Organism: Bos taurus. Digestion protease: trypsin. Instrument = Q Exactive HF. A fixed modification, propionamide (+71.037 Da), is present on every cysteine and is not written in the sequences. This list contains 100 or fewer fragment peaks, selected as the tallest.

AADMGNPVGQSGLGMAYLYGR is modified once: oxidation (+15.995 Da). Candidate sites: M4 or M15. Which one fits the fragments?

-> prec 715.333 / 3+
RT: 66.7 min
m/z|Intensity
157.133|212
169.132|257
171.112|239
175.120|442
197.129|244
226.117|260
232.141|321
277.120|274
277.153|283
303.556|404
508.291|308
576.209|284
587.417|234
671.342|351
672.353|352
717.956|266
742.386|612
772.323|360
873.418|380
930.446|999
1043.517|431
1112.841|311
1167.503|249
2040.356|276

The peptide is AADM[Oxidation]GNPVGQSGLGMAYLYGR; the site is M4. M4 accounts for y7 at 873.418, y8 at 930.446 and y9 at 1043.517, which M15 cannot do.

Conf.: high
Peak assignments: y1 at 175.120, y2 at 232.141, y4 at 508.291, y5 at 671.342, y6 at 742.386, y7 at 873.418, y8 at 930.446, y9 at 1043.517, b6 at 576.209, b8 at 772.323, internal-PV-CO at 169.132, internal-GL at 171.112, internal-PV at 197.129, internal-YL at 277.153